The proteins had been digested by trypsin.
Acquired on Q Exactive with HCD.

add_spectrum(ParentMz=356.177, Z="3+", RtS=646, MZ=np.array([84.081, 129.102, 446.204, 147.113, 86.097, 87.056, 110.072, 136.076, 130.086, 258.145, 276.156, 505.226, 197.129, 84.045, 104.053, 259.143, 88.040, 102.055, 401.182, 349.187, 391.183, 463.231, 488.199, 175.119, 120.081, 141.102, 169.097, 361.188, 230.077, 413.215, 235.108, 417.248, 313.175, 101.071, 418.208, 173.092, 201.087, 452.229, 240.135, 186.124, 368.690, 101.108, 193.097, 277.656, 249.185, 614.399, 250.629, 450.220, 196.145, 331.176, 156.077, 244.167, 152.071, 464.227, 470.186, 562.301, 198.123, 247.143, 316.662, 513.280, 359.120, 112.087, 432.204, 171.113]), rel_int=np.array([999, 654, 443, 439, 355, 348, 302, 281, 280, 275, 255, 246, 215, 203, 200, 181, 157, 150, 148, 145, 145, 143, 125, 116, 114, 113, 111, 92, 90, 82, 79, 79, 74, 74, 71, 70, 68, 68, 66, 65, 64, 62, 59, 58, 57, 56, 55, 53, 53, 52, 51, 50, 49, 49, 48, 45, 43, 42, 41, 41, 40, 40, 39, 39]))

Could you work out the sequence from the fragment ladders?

At charge 3+, a precursor m/z of 356.177 gives a neutral mass of 1065.509 Da.

y ions: C-terminus first, starting mass water plus a proton (19.018):
y1 147.113: +128.095 = K
y2 276.156: +129.043 = E
y3 391.183: +115.027 = D
y4 505.226: +114.043 = N
Mass difference, last y ion to MH+: 561.29 = an unresolved gap

The b ladder begins at 1.007 (a proton) and is read from the N-terminus:
b2 186.124: +185.117 = possibly G + K
b3 349.187: +163.063 = Y
b4 463.231: +114.044 = N
b5 562.301: +99.070 = V

That gives {185.117}YNVNDEK; these steps do not settle the rest.

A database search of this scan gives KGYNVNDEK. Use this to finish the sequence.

KG accounts for the 185.117 gap (calc. 185.116).
The whole peptide comes to 1065.509 Da, against 1065.509 measured.

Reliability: 99%
Marked peaks: immonium E-H2O at 84.045, immonium K-NH3 at 84.081, immonium N at 87.056, immonium D at 88.040, a1 at 101.108, immonium E at 102.055, y1-H2O at 129.102, y1-NH3 at 130.086, immonium Y at 136.076, y1 at 147.113, b2-NH3 at 169.097, b2 at 186.124, y2-H2O at 258.145, y2 at 276.156, b3-H2O at 331.176, b3 at 349.187, int NDE at 359.120, y3 at 391.183, b4-NH3 at 446.204, b4 at 463.231, y4-NH3 at 488.199, y4 at 505.226, b5 at 562.301